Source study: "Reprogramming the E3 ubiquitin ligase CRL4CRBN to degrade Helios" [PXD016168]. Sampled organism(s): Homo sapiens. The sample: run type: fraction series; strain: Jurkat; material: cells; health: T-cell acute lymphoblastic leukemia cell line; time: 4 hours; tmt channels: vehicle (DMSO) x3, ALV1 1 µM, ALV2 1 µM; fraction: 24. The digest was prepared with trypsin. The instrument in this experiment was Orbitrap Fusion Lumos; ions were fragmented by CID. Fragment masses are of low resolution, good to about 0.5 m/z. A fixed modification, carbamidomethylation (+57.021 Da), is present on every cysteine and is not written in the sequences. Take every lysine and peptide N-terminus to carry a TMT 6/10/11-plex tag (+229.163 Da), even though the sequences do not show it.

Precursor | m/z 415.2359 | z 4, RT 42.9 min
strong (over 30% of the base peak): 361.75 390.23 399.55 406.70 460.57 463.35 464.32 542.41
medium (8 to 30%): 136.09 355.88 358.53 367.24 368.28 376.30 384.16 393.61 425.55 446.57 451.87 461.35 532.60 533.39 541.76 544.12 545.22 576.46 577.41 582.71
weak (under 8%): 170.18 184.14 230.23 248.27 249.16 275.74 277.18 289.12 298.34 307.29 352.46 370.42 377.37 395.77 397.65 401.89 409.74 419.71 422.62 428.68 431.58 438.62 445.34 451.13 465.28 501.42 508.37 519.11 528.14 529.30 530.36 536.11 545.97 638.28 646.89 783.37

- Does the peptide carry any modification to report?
  Nope.

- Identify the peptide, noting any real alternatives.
  HQTWHYLSK (0.99)

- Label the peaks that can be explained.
  y1 376.30, y2 463.35, y3 576.46, y4^2+ 370.42, y7^2+ 582.71, b1 367.24, b5^2+ 460.57, b6^2+ 541.76, b6^3+ 361.75, b7^3+ 399.55, y2-H2O 445.34, immonium Y 136.09, y2 iso1 464.32, y3 iso1 577.41

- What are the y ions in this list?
  y1, y2, y3, y4 and y7.